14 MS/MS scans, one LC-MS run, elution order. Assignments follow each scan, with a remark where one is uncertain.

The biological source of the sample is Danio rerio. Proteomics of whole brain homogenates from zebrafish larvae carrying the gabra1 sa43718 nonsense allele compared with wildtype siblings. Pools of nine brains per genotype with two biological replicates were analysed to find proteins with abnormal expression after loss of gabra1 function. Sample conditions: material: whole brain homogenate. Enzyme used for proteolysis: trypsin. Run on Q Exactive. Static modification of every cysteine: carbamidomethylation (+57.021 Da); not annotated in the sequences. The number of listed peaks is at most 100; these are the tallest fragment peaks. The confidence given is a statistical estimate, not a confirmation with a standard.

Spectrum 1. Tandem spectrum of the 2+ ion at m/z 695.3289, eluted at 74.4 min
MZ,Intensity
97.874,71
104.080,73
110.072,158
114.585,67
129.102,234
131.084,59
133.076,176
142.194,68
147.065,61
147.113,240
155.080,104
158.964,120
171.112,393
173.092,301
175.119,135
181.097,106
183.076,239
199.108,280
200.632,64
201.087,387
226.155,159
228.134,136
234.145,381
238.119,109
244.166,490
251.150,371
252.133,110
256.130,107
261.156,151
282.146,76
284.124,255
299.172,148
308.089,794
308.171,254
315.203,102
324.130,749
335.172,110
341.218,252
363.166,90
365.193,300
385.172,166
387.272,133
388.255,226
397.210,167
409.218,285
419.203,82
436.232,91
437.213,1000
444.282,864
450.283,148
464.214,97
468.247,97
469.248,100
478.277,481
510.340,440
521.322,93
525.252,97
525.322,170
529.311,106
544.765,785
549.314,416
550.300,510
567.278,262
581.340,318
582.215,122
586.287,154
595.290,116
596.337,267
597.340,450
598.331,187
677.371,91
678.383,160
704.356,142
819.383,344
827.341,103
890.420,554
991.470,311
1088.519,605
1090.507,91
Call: EATPTADSNSTAPK
Chance of being right: 0.99
Calculated mass: 1388.6420 Da
Peak assignments:
147.11 y1
244.17 y2
315.20 y3
704.36 y7
819.38 y8
890.42 y9
991.47 y10
1088.52 y11
544.77 y11++
595.29 y12++
201.09 b2
129.10 y1-H2O
226.16 y2-H2O
586.29 y12-H2O++
183.08 b2-H2O
284.12 b3-H2O
173.09 a2
385.17 internal PTAD

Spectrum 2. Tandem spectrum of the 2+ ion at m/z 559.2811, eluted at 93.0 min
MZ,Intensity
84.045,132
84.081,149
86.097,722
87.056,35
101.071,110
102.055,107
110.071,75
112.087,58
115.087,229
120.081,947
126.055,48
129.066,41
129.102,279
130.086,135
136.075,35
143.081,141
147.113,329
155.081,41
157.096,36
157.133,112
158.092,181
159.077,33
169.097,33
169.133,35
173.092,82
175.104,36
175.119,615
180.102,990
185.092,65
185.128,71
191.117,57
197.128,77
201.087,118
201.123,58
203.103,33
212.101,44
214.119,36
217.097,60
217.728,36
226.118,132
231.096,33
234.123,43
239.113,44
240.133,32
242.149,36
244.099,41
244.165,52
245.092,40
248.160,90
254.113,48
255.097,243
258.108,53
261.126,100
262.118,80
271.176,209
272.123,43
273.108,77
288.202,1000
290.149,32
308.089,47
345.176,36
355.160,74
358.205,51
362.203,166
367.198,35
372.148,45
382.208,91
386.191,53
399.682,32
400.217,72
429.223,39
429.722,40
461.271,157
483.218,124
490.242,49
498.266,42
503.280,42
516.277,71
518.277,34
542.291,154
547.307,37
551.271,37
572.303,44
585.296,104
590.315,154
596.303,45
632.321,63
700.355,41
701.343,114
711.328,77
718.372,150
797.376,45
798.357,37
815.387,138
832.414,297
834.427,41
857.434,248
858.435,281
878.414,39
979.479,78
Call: IM(ox)PQEQIDK
Chance of being right: 0.90
Calculated mass: 1116.5485 Da
Peak assignments:
147.11 y1
503.28 y4
632.32 y5
857.43 y7
429.22 y7++
261.13 b2
129.10 y1-H2O
130.09 y1-NH3
197.13 b2-CH4SO
84.05 immonium E-H2O
84.08 immonium K-NH3
86.10 immonium L/I
101.07 immonium Q
102.06 immonium E
429.72 y7++ iso1

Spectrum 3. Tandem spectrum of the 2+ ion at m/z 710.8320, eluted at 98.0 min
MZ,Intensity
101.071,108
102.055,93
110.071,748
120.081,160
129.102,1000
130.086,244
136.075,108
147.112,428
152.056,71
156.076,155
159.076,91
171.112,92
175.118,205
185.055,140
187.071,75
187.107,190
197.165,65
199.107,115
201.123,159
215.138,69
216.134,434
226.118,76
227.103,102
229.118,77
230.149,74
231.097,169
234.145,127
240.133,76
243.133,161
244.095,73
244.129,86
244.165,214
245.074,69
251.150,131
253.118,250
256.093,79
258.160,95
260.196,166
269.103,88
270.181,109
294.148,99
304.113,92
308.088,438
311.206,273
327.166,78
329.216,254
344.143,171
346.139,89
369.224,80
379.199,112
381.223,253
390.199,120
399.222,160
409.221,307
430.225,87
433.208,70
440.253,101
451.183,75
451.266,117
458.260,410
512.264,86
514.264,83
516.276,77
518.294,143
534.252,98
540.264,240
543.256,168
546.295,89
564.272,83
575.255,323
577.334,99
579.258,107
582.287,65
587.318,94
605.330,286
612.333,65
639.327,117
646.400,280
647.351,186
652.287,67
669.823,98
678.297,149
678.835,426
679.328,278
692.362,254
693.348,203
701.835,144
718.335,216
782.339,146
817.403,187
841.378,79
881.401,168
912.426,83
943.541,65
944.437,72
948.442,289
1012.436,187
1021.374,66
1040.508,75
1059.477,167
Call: ASLHMVSDAAGSM(ox)K
Chance of being right: 0.99
Calculated mass: 1419.6486 Da
Peak assignments:
147.11 y1
294.15 y2
782.34 y8
881.40 y9
1012.44 y10
575.26 y11++
159.08 b2
409.22 b4
540.26 b5
639.33 b6
841.38 b8
912.43 b9
564.27 b12++
129.10 y1-H2O
130.09 y1-NH3
230.15 y2-CH4SO
516.28 y6-CH4SO
718.34 y8-CH4SO
817.40 y9-CH4SO
948.44 y10-CH4SO
543.26 y11-CH4SO++
244.17 a3
381.22 a4
512.26 a5
678.84 parent-CH4SO++
701.84 parent-H2O++
110.07 immonium H

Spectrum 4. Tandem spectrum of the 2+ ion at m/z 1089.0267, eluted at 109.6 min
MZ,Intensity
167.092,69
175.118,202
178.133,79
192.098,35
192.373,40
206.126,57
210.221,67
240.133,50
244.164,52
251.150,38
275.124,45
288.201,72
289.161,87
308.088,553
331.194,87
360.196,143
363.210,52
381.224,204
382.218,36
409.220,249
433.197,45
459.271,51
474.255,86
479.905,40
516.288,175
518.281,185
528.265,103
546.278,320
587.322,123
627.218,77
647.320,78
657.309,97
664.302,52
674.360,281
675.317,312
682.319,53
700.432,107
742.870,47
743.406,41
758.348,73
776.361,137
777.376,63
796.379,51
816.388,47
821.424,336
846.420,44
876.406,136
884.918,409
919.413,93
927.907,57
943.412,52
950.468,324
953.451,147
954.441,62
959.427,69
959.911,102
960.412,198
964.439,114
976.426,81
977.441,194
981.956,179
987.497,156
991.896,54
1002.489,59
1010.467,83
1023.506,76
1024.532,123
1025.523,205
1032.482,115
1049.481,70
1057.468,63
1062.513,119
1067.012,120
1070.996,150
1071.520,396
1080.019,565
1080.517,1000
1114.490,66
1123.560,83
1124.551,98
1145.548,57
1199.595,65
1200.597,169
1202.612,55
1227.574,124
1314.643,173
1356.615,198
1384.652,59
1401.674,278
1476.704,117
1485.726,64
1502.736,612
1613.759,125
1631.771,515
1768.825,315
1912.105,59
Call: LTGHHETSNIHEFSAGVANR
Chance of being right: 0.98
Calculated mass: 2176.0410 Da
Peak assignments:
175.12 y1
289.16 y2
360.20 y3
459.27 y4
516.29 y5
587.32 y6
674.36 y7
821.42 y8
950.47 y9
1200.60 y11
1314.64 y12
1401.67 y13
1502.74 y14
1631.77 y15
816.39 y15++
1768.83 y16
884.92 y16++
953.45 y17++
981.96 y18++
1032.48 y19++
409.22 b4
546.28 b5
675.32 b6
776.36 b7
977.44 b9
1227.57 b11
1356.62 b12
1384.65 y13-NH3
1485.73 y14-NH3
742.87 y14-H2O++
1613.76 y15-H2O
876.41 y16-NH3++
528.27 b5-H2O
657.31 b6-H2O
758.35 b7-H2O
959.43 b9-H2O
960.41 b9-NH3
244.16 a3
381.22 a4
518.28 a5
647.32 a6
1080.02 parent-H2O++
1080.52 parent-NH3++
251.15 internal IH
275.12 internal HH

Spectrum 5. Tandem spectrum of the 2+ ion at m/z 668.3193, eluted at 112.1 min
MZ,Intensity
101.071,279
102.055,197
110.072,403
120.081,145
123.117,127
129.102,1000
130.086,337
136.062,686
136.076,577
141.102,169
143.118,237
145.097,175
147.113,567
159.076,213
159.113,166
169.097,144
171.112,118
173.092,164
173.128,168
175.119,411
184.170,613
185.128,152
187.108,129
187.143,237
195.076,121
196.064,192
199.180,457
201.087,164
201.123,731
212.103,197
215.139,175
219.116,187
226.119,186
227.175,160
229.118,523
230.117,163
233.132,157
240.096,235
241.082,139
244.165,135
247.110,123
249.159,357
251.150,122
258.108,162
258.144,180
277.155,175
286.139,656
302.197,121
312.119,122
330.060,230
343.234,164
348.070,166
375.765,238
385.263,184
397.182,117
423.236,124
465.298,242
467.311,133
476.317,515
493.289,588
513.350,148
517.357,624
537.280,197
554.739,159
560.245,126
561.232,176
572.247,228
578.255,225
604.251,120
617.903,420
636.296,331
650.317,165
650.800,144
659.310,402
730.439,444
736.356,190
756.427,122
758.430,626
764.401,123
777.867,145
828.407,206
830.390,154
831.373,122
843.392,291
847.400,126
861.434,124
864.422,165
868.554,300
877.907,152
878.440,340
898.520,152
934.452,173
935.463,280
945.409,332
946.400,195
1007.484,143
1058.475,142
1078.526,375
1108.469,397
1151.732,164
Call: QEAENNLNTFR
Chance of being right: 0.90
Calculated mass: 1334.6215 Da
Peak assignments:
175.12 y1
423.24 y3
537.28 y4
764.40 y6
878.44 y7
1007.48 y8
1078.53 y9
258.11 b2
861.43 y7-NH3
240.10 b2-H2O
241.08 b2-NH3
312.12 b3-NH3
101.07 a1
230.12 a2
659.31 parent-H2O++
102.06 immonium E
120.08 immonium F

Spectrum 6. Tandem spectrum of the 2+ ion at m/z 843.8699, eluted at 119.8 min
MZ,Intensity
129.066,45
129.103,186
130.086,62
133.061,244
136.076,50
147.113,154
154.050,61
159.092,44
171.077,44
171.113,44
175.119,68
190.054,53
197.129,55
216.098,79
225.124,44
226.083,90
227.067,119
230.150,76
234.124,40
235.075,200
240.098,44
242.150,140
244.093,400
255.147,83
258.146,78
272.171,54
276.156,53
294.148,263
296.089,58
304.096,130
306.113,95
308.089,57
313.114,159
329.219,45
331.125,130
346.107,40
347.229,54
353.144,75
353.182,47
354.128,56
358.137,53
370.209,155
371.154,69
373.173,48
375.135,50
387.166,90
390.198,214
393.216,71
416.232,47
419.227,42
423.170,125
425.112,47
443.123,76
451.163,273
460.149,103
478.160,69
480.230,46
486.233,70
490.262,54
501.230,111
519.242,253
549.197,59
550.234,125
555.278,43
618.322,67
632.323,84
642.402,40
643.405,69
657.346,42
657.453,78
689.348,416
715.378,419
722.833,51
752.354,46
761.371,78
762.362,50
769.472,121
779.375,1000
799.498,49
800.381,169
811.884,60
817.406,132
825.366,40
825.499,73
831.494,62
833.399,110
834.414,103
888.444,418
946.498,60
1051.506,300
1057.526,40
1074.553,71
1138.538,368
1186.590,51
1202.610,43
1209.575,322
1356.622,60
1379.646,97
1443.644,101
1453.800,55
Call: DQSM(ox)ASYAQGIENEK
Chance of being right: 0.99
Calculated mass: 1685.7203 Da
Peak assignments:
147.11 y1
276.16 y2
390.20 y3
519.24 y4
632.32 y5
689.35 y6
817.41 y7
888.44 y8
1051.51 y9
1138.54 y10
1209.58 y11
1356.62 y12
1443.64 y13
244.09 b2
331.13 b3
478.16 b4
549.20 b5
129.10 y1-H2O
130.09 y1-NH3
258.15 y2-H2O
373.17 y3-NH3
501.23 y4-H2O
800.38 y7-NH3
1379.65 y13-CH4SO
226.08 b2-H2O
227.07 b2-NH3
313.11 b3-H2O
460.15 b4-H2O
216.10 a2
171.11 internal GI
235.08 internal SM(ox)
306.11 internal SM(ox)A
370.21 internal AQGI
136.08 immonium Y

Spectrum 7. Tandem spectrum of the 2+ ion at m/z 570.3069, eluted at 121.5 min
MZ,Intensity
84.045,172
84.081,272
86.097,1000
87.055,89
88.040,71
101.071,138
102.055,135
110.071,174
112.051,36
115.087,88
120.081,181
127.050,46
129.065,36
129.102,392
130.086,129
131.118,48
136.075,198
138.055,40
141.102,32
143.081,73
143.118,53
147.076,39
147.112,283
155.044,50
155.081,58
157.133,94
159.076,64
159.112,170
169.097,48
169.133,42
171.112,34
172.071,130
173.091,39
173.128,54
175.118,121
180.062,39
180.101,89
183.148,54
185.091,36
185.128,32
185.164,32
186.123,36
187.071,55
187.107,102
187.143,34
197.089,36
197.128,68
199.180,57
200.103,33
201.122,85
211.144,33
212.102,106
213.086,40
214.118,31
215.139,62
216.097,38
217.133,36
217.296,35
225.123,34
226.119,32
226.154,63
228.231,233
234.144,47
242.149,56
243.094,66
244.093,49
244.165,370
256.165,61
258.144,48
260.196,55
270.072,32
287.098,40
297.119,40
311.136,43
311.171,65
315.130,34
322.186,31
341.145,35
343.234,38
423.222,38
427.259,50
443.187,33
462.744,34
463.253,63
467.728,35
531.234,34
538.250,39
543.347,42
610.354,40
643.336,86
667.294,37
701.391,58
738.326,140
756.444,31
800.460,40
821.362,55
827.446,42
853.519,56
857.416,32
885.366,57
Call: GNDPNVSIVPK
Chance of being right: 0.65
Could also be: GNDPNVSLVPK (prob. 0.30)
Peak assignments (best match):
147.11 y1
244.17 y2
343.23 y3
543.35 y5
853.52 y8
427.26 y8++
172.07 b2
287.10 b3
129.10 y1-H2O
130.09 y1-NH3
226.15 y2-H2O
155.04 b2-NH3
270.07 b3-NH3
311.17 internal PNV
610.35 internal PNVSIV
84.08 immonium K-NH3
86.10 immonium L/I
87.06 immonium N
88.04 immonium D

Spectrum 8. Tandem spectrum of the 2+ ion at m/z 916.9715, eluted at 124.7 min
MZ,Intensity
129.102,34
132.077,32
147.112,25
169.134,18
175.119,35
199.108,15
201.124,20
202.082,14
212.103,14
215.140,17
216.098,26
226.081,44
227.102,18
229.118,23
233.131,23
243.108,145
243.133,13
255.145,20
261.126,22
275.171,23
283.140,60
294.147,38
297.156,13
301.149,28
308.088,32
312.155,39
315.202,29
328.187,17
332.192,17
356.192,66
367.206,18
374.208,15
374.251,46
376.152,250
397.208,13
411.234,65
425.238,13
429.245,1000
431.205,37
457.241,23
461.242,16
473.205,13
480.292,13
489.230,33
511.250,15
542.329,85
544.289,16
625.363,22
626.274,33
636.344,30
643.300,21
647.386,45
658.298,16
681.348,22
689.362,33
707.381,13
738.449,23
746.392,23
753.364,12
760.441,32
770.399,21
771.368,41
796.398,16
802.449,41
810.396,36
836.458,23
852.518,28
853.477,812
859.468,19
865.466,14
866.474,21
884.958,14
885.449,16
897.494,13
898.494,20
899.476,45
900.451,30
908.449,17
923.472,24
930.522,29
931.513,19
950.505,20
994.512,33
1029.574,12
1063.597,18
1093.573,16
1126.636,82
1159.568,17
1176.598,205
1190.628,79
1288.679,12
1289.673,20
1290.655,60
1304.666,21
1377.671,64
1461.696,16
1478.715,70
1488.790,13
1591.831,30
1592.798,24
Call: VDLSNNPVAIEHIHM(ox)K
Chance of being right: 0.90
Calculated mass: 1831.9251 Da
Peak assignments:
147.11 y1
294.15 y2
431.21 y3
544.29 y4
681.35 y5
810.40 y6
923.47 y7
994.51 y8
1093.57 y9
1190.63 y10
1304.67 y11
328.19 b3
643.30 b6
770.40 b14++
129.10 y1-H2O
367.21 y3-CH4SO
480.29 y4-CH4SO
746.39 y6-CH4SO
1029.57 y9-CH4SO
1126.64 y10-CH4SO
397.21 b4-H2O
511.25 b5-H2O
626.27 b6-NH3
908.45 parent-NH3++

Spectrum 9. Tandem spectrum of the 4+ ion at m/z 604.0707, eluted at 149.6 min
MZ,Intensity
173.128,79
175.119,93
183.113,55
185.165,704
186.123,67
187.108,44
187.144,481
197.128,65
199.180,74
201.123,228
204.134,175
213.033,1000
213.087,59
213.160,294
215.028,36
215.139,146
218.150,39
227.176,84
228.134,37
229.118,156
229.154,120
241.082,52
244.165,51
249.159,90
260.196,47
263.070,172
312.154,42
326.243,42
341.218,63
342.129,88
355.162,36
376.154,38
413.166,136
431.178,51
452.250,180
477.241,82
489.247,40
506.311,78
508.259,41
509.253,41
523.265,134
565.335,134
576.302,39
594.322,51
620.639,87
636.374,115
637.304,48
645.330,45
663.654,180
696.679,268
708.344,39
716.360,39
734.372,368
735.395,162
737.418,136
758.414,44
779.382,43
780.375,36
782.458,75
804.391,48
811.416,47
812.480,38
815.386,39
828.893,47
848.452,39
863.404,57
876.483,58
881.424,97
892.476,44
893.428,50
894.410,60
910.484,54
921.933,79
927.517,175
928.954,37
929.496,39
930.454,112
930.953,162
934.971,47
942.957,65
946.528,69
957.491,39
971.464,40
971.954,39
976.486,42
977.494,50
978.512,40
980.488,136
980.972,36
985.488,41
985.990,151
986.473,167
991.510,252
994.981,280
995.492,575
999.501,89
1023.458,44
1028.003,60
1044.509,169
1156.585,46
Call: LVIVEGELERTEERAELNEGK
Chance of being right: 0.90
Calculated mass: 2412.2496 Da
Peak assignments:
204.13 y2
523.27 y9++
716.36 y12++
930.45 y16++
620.64 y16+++
994.98 y17++
663.65 y17+++
1044.51 y18++
696.68 y18+++
734.37 y19+++
213.16 b2
326.24 b3
186.12 y2-H2O
187.11 y2-NH3
893.43 y15-NH3++
921.93 y16-NH3++
986.47 y17-NH3++
185.17 a2
930.95 y16++ iso1

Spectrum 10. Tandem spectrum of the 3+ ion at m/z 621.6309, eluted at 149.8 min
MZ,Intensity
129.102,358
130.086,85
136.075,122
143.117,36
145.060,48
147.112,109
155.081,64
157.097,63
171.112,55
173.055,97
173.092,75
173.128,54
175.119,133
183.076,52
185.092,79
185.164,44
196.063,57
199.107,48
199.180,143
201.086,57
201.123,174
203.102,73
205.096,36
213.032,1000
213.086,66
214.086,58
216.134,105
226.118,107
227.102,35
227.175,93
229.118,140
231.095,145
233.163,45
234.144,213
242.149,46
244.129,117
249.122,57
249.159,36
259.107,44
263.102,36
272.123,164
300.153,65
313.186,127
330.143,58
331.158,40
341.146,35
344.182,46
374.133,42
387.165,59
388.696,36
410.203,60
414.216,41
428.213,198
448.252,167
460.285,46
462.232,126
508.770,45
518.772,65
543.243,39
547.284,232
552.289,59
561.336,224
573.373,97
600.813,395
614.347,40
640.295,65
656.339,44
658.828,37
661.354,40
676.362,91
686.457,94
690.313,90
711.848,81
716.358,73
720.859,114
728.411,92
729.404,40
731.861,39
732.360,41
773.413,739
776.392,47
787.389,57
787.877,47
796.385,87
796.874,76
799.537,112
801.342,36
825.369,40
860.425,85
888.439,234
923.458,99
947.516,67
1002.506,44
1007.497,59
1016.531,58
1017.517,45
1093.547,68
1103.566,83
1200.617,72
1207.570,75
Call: DGVEFDPSKDPDLSVSR
Chance of being right: 0.99
Calculated mass: 1861.8694 Da
Peak assignments:
175.12 y1
448.25 y4
561.34 y5
676.36 y6
773.41 y7
888.44 y8
1016.53 y9
508.77 y9++
1103.57 y10
552.29 y10++
1200.62 y11
600.81 y11++
731.86 y13++
796.39 y14++
173.06 b2
272.12 b3
787.88 y14-NH3++
145.06 a2
244.13 a3
313.19 internal PSK
331.16 internal SKD
428.21 internal DPSK
640.30 internal PSKDPD
732.36 y13++ iso1

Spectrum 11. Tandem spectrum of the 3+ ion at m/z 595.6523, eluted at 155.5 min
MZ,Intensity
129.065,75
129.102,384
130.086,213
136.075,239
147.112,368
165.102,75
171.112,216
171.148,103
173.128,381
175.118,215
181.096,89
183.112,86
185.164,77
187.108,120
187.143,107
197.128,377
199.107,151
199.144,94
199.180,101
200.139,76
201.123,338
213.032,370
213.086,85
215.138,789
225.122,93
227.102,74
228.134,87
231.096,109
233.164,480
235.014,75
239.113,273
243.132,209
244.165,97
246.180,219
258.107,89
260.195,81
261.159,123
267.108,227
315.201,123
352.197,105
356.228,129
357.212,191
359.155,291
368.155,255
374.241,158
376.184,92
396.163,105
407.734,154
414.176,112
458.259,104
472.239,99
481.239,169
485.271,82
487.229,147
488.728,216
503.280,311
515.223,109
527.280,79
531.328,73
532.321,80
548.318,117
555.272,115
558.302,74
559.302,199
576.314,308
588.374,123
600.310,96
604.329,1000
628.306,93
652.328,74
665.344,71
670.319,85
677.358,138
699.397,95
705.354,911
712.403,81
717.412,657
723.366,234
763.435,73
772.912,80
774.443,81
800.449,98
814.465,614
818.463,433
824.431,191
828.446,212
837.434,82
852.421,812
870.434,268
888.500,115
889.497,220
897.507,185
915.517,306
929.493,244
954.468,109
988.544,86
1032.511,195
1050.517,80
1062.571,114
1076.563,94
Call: ELLTHEFPTLTEQVK
Chance of being right: 0.99
Calculated mass: 1783.9356 Da
Peak assignments:
147.11 y1
246.18 y2
374.24 y3
503.28 y4
604.33 y5
717.41 y6
818.46 y7
915.52 y8
458.26 y8++
1062.57 y9
828.45 y14++
243.13 b2
723.37 b6
870.43 b7
129.10 y1-H2O
130.09 y1-NH3
356.23 y3-H2O
357.21 y3-NH3
485.27 y4-H2O
699.40 y6-H2O
800.45 y7-H2O
897.51 y8-H2O
225.12 b2-H2O
576.31 b5-H2O
705.35 b6-H2O
852.42 b7-H2O
1050.52 b9-H2O
215.14 a2
171.11 internal PT-CO
181.10 internal PT-H2O
199.11 internal PT
200.14 internal QV-CO
213.09 internal TE-H2O
228.13 internal QV
231.10 internal TE
239.11 internal TH
258.11 internal EQ
267.11 internal HE
352.20 internal LTH
359.16 internal TEQ
368.16 internal THE
396.16 internal HEF-H2O
414.18 internal HEF
472.24 internal LTEQ
481.24 internal LTHE
515.22 internal THEF

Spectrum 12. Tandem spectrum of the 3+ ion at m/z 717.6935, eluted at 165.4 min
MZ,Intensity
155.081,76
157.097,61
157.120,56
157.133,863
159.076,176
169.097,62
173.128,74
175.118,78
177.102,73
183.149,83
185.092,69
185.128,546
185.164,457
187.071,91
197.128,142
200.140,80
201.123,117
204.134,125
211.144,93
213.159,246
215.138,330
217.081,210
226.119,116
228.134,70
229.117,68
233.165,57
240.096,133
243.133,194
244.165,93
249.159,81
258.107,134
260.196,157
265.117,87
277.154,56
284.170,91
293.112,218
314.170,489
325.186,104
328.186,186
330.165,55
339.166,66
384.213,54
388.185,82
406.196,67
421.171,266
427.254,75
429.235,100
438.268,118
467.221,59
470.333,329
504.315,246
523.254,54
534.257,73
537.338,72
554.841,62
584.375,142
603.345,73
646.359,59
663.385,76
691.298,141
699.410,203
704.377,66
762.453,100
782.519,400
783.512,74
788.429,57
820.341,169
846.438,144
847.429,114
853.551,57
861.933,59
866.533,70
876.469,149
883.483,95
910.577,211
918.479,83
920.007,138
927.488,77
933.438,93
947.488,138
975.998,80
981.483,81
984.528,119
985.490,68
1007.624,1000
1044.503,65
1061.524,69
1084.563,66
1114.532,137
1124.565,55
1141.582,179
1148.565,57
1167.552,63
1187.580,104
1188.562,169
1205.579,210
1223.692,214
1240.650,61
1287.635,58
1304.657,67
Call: AIEIYEQVGSNTM(ox)DNPLLK
Chance of being right: 0.99
Calculated mass: 2150.0565 Da
Peak assignments:
260.20 y2
470.33 y4
584.38 y5
699.41 y6
846.44 y7
947.49 y8
1061.52 y9
1148.57 y10
1205.58 y11
1304.66 y12
185.13 b2
314.17 b3
427.25 b4
847.43 b7
883.48 y8-CH4SO
1044.50 y9-NH3
1084.56 y10-CH4SO
1141.58 y11-CH4SO
1188.56 y11-NH3
1240.65 y12-CH4SO
985.49 b9-H2O
1287.64 b12-H2O
157.13 a2
325.19 internal NPL
388.19 internal EIY-H2O
406.20 internal EIY
421.17 internal YEQ
438.27 internal NPLL
534.26 internal IYEQ
Another precursor seems to contribute: VLDTPGAPLNLVVK (2+, m/z 718.43): b2 213.16, b3 328.19, b4 429.24, y8 853.55, y10 1007.62, y12 1223.69

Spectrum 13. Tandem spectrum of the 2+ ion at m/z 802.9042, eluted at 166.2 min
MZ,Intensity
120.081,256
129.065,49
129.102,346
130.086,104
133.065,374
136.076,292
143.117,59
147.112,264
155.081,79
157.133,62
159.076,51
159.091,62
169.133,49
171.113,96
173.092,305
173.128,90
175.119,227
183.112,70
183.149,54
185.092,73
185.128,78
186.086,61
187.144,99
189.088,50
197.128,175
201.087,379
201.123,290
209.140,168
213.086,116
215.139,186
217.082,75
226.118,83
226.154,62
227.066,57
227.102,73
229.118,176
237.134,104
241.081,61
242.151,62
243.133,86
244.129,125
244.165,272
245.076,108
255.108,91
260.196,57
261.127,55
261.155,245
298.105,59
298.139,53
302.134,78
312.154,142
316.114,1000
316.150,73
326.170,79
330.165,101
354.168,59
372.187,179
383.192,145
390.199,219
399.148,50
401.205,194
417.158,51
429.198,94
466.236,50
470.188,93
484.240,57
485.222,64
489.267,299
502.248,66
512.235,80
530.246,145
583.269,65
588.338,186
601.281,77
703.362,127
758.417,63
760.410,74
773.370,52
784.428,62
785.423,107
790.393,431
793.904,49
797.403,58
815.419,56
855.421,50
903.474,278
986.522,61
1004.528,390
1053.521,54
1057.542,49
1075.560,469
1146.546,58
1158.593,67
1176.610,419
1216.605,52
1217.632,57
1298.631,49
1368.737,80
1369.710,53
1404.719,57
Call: AEDLTATLSDVVENK
Chance of being right: 0.99
Calculated mass: 1603.7941 Da
Peak assignments:
147.11 y1
261.16 y2
390.20 y3
489.27 y4
588.34 y5
703.36 y6
790.39 y7
903.47 y8
1004.53 y9
1075.56 y10
1176.61 y11
1404.72 y13
201.09 b2
316.11 b3
429.20 b4
530.25 b5
601.28 b6
815.42 b8
129.10 y1-H2O
130.09 y1-NH3
244.13 y2-NH3
372.19 y3-H2O
773.37 y7-NH3
986.52 y9-H2O
1057.54 y10-H2O
1158.59 y11-H2O
298.11 b3-H2O
512.24 b5-H2O
583.27 b6-H2O
797.40 b8-H2O
173.09 a2
401.21 a4
502.25 a5
793.90 parent-H2O++
173.13 internal LS-CO
183.11 internal LS-H2O
187.14 internal LT-CO
197.13 internal LT-H2O
201.12 internal LS
215.14 internal LT
217.08 internal ED-CO
227.07 internal ED-H2O
229.12 internal DL
245.08 internal ED
298.14 internal LSD-H2O
302.13 internal SDV
312.15 internal DLT-H2O
316.15 internal LSD
330.17 internal DLT

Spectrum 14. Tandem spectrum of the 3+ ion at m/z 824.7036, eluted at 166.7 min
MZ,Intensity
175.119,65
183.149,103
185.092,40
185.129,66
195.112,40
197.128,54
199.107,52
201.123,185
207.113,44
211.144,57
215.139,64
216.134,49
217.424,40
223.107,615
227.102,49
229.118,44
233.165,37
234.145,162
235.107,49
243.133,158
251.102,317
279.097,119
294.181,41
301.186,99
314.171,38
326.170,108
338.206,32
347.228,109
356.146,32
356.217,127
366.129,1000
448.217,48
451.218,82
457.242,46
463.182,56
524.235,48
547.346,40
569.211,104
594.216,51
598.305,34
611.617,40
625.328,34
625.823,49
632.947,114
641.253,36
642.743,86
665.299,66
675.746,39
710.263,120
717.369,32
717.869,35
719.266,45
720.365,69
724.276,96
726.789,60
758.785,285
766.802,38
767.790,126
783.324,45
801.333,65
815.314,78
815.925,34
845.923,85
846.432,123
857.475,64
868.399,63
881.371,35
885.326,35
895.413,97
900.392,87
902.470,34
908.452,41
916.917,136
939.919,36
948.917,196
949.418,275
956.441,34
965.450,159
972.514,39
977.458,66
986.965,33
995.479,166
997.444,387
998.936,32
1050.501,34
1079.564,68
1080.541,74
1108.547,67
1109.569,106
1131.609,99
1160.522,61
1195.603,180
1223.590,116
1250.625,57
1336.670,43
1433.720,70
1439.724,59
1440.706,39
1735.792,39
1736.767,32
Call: SYDIPPPSM(ox)DEDHDFYSIISK
Chance of being right: 0.99
Calculated mass: 2471.0839 Da
Peak assignments:
234.15 y2
347.23 y3
547.35 y5
857.48 y7
1109.57 y9
900.39 y15++
948.92 y16++
997.44 y17++
251.10 b2
366.13 b3
216.13 y2-H2O
868.40 y15-CH4SO++
916.92 y16-CH4SO++
939.92 y16-H2O++
965.45 y17-CH4SO++
223.11 a2
326.17 internal DIP
949.42 y16++ iso1